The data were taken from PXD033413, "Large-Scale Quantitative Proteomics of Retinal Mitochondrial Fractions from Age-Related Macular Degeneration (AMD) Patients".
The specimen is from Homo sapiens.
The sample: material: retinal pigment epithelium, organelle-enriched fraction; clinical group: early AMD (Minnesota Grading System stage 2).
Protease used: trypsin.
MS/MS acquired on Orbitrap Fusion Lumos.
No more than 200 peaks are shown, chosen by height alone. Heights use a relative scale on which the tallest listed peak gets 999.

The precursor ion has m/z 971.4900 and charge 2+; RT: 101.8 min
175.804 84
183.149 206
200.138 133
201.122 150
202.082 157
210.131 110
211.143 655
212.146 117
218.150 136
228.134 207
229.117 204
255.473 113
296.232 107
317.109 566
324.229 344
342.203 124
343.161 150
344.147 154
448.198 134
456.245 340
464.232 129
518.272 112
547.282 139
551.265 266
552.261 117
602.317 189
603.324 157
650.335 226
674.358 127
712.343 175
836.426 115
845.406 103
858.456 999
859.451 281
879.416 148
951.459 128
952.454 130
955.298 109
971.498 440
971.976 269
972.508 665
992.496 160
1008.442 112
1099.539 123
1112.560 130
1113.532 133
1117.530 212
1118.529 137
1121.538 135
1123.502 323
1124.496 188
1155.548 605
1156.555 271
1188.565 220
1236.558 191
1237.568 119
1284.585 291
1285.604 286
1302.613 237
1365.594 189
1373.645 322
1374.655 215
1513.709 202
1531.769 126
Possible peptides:
  LDLNIANAGSDPKDLEEK [confident, 99%]
Modified residues: none
Error: -1.9 ppm
Backbone bonds with an ion: 9 of 17
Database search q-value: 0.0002
Source protein: Cyclic nucleotide-gated channel alpha-1 (CNGA1, P29973)
Location: 605-622
Taxon: Homo sapiens
Measured neutral mass: 1940.965 Da
Stretches of unproven order: L1-D2, G9-D11, P12-D14, L15-K18
Fragment assignments:
201.122: a2
229.117: b2
342.203: b3
343.161: internal DLN
456.245: b4
518.272: y4
712.343: internal PKDLEE
858.456: y7
859.451: y7 iso1
1117.530: y10
1118.529: y10 iso1
1188.565: y11
1284.585: y12-H2O
1302.613: y12
1373.645: y13
1374.655: y13 iso1